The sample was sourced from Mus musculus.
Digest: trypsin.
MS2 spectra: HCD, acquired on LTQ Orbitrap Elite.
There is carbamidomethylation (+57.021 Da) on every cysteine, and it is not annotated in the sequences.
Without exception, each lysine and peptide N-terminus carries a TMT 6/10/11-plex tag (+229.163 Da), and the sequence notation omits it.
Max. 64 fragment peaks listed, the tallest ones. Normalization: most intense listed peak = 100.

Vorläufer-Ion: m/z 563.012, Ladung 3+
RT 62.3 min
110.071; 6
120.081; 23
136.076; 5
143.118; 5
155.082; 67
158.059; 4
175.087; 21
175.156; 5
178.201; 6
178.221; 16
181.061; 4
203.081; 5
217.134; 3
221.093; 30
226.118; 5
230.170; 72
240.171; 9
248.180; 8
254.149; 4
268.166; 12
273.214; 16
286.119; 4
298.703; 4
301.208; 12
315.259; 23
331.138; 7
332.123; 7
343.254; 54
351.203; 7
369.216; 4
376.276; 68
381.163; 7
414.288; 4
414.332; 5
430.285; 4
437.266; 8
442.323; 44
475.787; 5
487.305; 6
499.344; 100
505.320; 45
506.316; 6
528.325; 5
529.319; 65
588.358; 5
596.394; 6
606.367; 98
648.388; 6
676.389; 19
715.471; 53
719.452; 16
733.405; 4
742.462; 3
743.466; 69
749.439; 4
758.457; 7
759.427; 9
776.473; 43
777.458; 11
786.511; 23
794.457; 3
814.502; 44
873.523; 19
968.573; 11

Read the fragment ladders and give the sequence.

The precursor m/z of 563.012 at charge 3+ translates to a neutral mass of 1686.014 Da.

Reading the y ions from the C-terminus, with water plus a proton (19.018) as the start:
y1 376.276: +357.258 = K(+229.16)
y2 505.320: +129.044 = E
y3 606.367: +101.047 = T
y4 719.452: +113.085 = L/I
y5 776.473: +57.021 = G
y6 873.523: +97.050 = P
Difference between MH+ and the last y ion: 813.50 = unidentified residues

The b series is read from the N-terminus and starts from a proton (1.007):
b1 343.254: +342.247 = L/I with the terminal +229.16
b2 442.323: +99.069 = V
b3 499.344: +57.021 = G
b4 596.394: +97.050 = P
b5 743.466: +147.072 = F
b6 814.502: +71.036 = A
b8 968.573: +154.071 = perhaps G + P (order unknown)

Sequence matched: LVGPFAPGITEK (theoretical mass 1686.012 Da). The ladders do not distinguish L from I.

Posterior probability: 99%
Annotation: [(376.276, "y1"), (505.320, "y2"), (606.367, "y3"), (719.452, "y4"), (776.473, "y5"), (873.523, "y6"), (437.266, "y6^2"), (343.254, "b1"), (442.323, "b2"), (499.344, "b3"), (596.394, "b4"), (743.466, "b5"), (814.502, "b6"), (968.573, "b8"), (487.305, "y2-18"), (588.358, "y3-18"), (758.457, "y5-18"), (315.259, "a1"), (414.332, "a2"), (715.471, "a5"), (786.511, "a6"), (155.082, "int. GP"), (226.118, "int. APG"), (254.149, "int. VGP"), (268.166, "int. PGI"), (369.216, "int. PGIT"), (120.081, "immonium F"), (230.170, "cleaved tag")]